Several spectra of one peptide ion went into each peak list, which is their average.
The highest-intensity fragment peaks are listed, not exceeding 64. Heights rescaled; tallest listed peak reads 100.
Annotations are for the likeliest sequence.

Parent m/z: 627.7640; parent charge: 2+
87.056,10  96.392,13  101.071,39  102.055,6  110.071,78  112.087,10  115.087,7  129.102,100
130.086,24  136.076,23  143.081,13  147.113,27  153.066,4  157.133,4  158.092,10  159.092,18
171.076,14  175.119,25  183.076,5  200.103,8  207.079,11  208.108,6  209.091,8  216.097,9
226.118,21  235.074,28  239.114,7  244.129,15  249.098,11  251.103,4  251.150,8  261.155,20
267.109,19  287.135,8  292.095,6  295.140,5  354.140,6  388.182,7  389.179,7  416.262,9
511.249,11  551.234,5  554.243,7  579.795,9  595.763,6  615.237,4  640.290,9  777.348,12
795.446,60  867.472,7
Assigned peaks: 147.113 [y1+ +K]; 261.155 [y2+ +N]; 511.249 [y4+ +SY]; 640.290 [y5+ +E]; 777.348 [y6+ +H]; 389.179 [y6++]; 554.243 [y9++ +SGW]; 235.074 [b2+ +M[+15.9949]S]; 292.095 [b3+ +G]; 615.237 [b5+ +WH]; 129.102 [y1-H2O+]; 130.086 [y1-NH3+]; 244.129 [y2-NH3+]; 171.076 [b2-CH4SO+]; 551.234 [b5-CH4SO+]; 207.079 [a2+]; 595.763 [parent-CH4SO++]; 354.140 [internal-HES]; 87.056 [N immonium]; 102.055 [E immonium]; 110.071 [H immonium]; 136.076 [Y immonium]; 159.092 [W immonium]
Possible identities:
* M[+15.9949]SGWHESYNK 0.99
Formula: C54H75N15O18S
Theoretical neutral mass: 1253.5135 Da
Bond coverage: 8 of 9
Order taken from the database: S7-Y8

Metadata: The sample is from Escherichia coli. These are HCD spectra.